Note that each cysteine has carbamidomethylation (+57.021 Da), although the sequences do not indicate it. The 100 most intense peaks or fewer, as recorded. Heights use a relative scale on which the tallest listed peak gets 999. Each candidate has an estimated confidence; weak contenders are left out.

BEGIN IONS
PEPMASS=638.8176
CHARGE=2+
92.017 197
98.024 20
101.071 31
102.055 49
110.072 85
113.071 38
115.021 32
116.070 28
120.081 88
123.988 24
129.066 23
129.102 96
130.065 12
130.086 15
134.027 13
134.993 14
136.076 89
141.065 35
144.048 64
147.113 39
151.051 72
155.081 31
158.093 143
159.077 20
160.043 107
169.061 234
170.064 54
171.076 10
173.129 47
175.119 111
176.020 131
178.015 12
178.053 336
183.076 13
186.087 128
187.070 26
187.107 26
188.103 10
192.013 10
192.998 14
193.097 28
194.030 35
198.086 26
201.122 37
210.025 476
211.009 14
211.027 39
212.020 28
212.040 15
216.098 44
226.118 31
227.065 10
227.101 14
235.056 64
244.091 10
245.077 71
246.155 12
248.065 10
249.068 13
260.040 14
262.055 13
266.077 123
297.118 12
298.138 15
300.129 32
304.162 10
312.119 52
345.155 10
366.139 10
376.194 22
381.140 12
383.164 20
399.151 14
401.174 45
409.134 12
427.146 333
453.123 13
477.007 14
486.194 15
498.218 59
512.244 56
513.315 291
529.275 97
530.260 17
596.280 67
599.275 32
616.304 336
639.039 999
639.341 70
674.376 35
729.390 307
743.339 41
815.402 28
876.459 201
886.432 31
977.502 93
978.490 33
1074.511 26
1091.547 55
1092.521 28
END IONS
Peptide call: NANTFISPQQ(deam)R
Conf.: good, 95%
Mods: deamidation on Q10; Molecular formula: C54H85N17O19; Monoisotopic mass: 1275.6208 Da; Precursor mass error: -0.1 ppm; Bond coverage: 8 of 10; Source protein: Matrix Gla protein (MGP, P08493); Residues: 39-49; Protein's organism: Homo sapiens; Order taken from the database: N1-A2, P8-Q9
Ion assignments: immonium Q (101.07); immonium F (120.08); a2+ (158.09); b2-NH3+ (169.06); b2-NH3+ M+1 (170.06); y1+ (175.12); b2+ (186.09); b3+ (300.13); y2+ (304.16); b4-H2O+ (383.16); b4+ (401.17); y4-NH3+ (512.24); y4+ (529.28); y5-NH3+ (599.28); y5+ (616.30); y6+ (729.39); y7+ (876.46); y8+ (977.50); y9-NH3+ (1074.51); y9+ (1091.55)

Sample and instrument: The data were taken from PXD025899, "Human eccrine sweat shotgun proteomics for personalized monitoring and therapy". Species sampled: Homo sapiens. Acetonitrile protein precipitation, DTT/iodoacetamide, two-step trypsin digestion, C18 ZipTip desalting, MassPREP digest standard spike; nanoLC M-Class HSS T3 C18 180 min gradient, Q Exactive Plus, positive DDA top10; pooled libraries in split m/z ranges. The digest was prepared with trypsin. MS used: Q Exactive Plus. The software merged each recognised isotope cluster into one peak at charge 1.